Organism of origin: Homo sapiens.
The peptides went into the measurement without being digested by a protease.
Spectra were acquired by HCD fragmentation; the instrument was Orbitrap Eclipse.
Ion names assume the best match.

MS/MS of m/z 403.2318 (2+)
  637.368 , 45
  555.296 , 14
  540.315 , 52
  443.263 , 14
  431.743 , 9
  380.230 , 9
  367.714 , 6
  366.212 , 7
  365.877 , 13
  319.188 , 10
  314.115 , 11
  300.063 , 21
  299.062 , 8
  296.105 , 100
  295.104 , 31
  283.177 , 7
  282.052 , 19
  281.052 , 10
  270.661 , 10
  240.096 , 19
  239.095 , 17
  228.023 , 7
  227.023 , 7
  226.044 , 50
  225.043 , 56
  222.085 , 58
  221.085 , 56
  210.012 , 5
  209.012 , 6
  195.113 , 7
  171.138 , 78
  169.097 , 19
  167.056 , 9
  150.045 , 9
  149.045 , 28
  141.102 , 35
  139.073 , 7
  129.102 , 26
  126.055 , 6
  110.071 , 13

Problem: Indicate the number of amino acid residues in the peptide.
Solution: Number of residues: 9.

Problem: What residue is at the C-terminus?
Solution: Alanine, A.

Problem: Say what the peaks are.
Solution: 141.102: a2, 169.097: b2, 270.661: y6^2, 283.177: internal PGK, 319.188: y7^2, 367.714: y8^2, 380.230: internal PPGK, 443.263: y5, 540.315: y6, 637.368: y7

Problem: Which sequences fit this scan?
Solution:
  APPPPGKAA: fairly high, 85%
  APPPKQPA: very low, 15%
Different peptides fit this precursor.

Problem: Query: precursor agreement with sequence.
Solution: The deviation from the calculated m/z of 403.2320 is -0.4 ppm.

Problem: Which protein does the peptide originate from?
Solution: Protein cordon-bleu (COBL, O75128), residues 21 to 29.

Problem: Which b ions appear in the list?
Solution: b2.

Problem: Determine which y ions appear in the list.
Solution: y5, y6, y7 and y8.